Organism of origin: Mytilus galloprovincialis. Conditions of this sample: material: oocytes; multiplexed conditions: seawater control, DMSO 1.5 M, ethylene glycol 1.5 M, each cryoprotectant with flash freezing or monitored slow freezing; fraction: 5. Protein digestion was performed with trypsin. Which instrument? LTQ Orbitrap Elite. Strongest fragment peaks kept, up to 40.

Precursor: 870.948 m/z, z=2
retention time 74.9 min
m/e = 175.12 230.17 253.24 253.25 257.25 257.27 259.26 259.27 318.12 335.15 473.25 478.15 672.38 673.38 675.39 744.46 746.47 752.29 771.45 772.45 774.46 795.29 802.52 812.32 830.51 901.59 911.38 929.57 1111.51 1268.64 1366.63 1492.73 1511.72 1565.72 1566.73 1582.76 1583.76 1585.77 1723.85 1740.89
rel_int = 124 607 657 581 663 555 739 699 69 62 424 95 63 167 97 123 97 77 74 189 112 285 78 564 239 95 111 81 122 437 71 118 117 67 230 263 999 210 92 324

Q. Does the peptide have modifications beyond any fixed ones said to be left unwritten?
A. Yes. The peptide carries the following: a TMT 6/10/11-plex tag on the N-terminus, a TMT 6/10/11-plex tag on K4, carbamidomethylation on C9 and carbamidomethylation on C10.

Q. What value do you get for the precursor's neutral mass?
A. 1739.881 Da, from (m/z − 1.00728) × 2.

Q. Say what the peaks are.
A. y1 at 175.12; y2 at 335.15; y6 at 812.32; y7 at 911.38; y8 at 1268.64; b3 at 473.25; b4 at 830.51; b5 at 929.57; y2-NH3 at 318.12; y3-NH3 at 478.15; y6-NH3 at 795.29; y9-NH3 at 1366.63; a4 at 802.52; a5 at 901.59; precursor at 1740.89; whole tag at 230.17

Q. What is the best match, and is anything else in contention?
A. (+229.16)-GADK(+229.16)VPGYC(+57.02)C(+57.02)R
Match confidence: firm, 99%
Also possible: none in contention

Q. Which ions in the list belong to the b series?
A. b3, b4 and b5.

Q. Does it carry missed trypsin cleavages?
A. Cleavage did not occur after K4; the total is 1.

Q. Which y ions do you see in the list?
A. y1, y2, y6, y7 and y8.